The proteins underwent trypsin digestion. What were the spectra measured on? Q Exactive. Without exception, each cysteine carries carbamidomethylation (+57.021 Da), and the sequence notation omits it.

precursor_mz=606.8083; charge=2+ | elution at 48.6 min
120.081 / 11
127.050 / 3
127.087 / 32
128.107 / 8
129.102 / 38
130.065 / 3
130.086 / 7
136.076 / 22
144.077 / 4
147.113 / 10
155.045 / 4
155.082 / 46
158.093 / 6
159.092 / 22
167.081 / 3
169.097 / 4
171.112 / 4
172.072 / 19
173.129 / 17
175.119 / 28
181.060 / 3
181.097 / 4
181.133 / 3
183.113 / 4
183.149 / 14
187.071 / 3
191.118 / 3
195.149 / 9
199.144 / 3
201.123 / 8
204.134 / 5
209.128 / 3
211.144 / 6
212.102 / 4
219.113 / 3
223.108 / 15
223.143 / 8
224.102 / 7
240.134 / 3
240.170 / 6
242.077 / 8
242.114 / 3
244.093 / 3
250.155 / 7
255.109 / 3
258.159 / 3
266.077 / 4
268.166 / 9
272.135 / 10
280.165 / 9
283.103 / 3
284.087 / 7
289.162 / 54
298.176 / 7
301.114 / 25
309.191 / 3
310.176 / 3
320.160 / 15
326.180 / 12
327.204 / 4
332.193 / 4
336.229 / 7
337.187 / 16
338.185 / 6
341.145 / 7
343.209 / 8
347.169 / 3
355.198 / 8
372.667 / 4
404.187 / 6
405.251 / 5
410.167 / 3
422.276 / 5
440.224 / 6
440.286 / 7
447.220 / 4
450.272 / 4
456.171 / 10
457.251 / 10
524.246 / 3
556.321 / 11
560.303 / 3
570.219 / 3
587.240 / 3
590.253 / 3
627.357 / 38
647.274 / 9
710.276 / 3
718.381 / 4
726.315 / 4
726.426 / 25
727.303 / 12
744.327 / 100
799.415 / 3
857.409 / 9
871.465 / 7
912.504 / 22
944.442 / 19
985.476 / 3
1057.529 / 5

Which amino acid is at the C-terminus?
R = arginine.

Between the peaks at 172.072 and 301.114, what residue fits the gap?
Delta = 129.042; match: glutamate (E) (residue mass 129.043).

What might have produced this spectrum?
NGEWVAVNPAR
Conf.: 99%

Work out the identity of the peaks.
{"144.077": "a2", "155.045": "b2-17", "158.093": "y1-17", "159.092": "Imm-W", "172.072": "b2", "175.119": "y1", "283.103": "b3-18", "284.087": "b3-17", "301.114": "b3", "326.180": "y3-17", "343.209": "y3", "440.224": "y4-17", "457.251": "y4", "556.321": "y5", "627.357": "y6", "726.426": "y7", "912.504": "y8"}
Likely co-fragmented peptide: GPLSLPGGEDNR (2+), giving b2 155.082, b3 268.166, y2 289.162, b4 355.198, y3 404.187, y5 590.253, y6 647.274, y7 744.327, y8 857.409, y9 944.442, y10 1057.529